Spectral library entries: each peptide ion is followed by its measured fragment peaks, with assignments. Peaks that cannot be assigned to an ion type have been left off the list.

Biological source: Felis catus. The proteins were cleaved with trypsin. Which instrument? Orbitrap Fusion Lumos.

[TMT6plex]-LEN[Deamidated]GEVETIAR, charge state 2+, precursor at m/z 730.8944
1) 874.46:100 y8
2) 587.32:71 b3
3) 230.17:70 tag ion
4) 175.12:53 y1
5) 989.49:29 y9
6) 343.25:28 b1
7) 773.39:25 b5
8) 1118.53:24 y10
9) 472.30:24 b2
10) 872.45:19 b6
11) 1001.49:19 b7
12) 688.40:18 y6
13) 315.26:16 a1
14) 721.89:13 parent-H2O²⁺
15) 460.29:12 y4
16) 229.13:11 y2-NH3
17) 246.15:9 y2
18) 855.43:8 b6-NH3
19) 1286.66:8 b10
20) 158.09:7 y1-NH3
21) 112.09:7 R-NH3 immonium
Confidence: almost certain, 99%

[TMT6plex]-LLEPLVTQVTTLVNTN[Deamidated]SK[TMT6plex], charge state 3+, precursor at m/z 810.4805
1) 894.58:100 b6
2) 795.52:92 b5
3) 463.31:73 y2
4) 376.27:58 y1
5) 585.38:54 b3
6) 892.49:51 y6
7) 793.42:50 y5
8) 230.17:35 tag ion
9) 995.63:28 b7
10) 230.11:24 internal TQ
11) 578.33:23 y3
12) 679.38:23 y4
13) 1123.68:18 b8
14) 977.62:17 b7-H2O
15) 776.40:14 y5-NH3
16) 682.43:12 b4
17) 329.18:11 internal VTQ
18) 1207.66:10 y9
19) 183.11:10 internal VT-H2O
20) 874.48:10 y6-H2O
21) 1005.57:10 y7
22) 456.34:9 b2
23) 343.25:9 b1
24) 101.07:9 Q immonium
25) 1222.76:9 b9
26) 775.41:7 y5-H2O
27) 201.12:7 internal VT
28) 227.10:7 internal EP
29) 866.59:6 a6
30) 212.10:5 internal TQ-H2O
31) 311.17:5 internal VTQ-H2O
32) 767.52:5 a5
33) 211.14:5 internal PL
34) 875.46:5 y6-NH3
35) 216.10:5 internal NT
36) 102.05:5 E immonium
Confidence: almost certain, 99%

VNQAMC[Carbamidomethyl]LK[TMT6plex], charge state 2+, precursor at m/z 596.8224
1) 649.39:100 y3
2) 780.43:97 y4
3) 851.46:69 y5
4) 376.27:69 y1
5) 489.36:46 y2
6) 243.11:27 internal NQ
7) 230.17:27 tag ion
8) 342.18:23 b3
9) 101.07:19 Q immonium
10) 214.12:17 b2
11) 314.15:16 internal NQA
12) 325.15:15 b3-NH3
13) 413.21:12 b4
14) 962.49:10 y6-NH3
15) 979.52:9 y6
16) 396.19:9 b4-NH3
17) 200.10:8 internal QA
18) 172.11:5 internal QA-CO
19) 632.36:5 y3-NH3
20) 197.09:5 b2-NH3
21) 104.05:5 M immonium
22) 133.04:4 C(cam) immonium
23) 186.12:3 a2
Confidence: almost certain, 99%

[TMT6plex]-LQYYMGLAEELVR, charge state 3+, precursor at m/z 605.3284
1) 136.08:100 Y immonium
2) 634.38:98 b3
3) 797.44:65 b4
4) 985.50:62 b6
5) 471.31:59 b2
6) 886.50:56 y8
7) 716.39:55 y6
8) 230.17:50 tag ion
9) 343.25:40 b1
10) 645.36:29 y5
11) 516.31:29 y4
12) 175.12:23 y1
13) 1017.54:22 y9
14) 829.48:19 y7
15) 102.05:17 E immonium
16) 928.48:15 b5
17) 104.05:14 M immonium
18) 315.26:14 a1
19) 387.27:14 y3
20) 370.25:12 y3-NH3
21) 769.45:12 a4
22) 274.19:10 y2
23) 101.07:9 Q immonium
24) 1098.59:9 b7
25) 627.35:8 y5-H2O
Confidence: almost certain, 99%